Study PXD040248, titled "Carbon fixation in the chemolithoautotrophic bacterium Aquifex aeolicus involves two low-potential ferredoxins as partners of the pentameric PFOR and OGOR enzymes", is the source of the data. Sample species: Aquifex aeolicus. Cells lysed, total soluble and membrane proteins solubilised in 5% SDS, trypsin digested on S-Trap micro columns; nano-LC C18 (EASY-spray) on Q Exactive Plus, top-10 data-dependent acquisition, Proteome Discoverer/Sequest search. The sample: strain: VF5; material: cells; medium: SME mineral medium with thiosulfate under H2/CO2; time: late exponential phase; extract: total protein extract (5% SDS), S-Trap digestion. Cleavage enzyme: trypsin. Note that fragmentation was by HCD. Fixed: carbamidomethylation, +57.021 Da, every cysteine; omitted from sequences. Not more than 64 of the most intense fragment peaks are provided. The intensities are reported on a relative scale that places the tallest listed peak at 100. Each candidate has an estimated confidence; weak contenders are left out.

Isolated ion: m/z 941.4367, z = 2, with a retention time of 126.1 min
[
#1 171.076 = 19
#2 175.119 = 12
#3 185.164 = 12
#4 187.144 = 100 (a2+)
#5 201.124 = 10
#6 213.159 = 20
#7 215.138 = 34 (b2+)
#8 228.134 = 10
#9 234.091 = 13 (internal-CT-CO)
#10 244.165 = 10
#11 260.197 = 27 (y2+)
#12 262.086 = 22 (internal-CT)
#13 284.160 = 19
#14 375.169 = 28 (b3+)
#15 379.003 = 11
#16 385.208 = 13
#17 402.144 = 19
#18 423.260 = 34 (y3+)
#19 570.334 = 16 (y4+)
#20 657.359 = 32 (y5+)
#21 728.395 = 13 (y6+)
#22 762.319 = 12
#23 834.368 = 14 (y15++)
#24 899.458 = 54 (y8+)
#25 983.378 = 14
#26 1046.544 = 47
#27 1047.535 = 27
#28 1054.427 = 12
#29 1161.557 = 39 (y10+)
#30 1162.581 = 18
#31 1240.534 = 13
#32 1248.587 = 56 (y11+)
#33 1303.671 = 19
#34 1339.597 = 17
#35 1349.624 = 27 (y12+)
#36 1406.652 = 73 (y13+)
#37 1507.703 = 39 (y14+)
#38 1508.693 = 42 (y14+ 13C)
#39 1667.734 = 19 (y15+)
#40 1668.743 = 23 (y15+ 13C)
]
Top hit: TLCTGTSDFGNASFYLK [0.99]
Precursor mass error: -1.4 ppm | Intensity explained: 68% | Backbone bonds with an ion: 12 of 16 | From protein: Uncharacterized protein aq_796 (aq_796, O66984) | Protein positions: 104-120 | Organism: Aquifex aeolicus | Precursor neutral mass: 1880.859 Da | Termini: one end was not made by the enzyme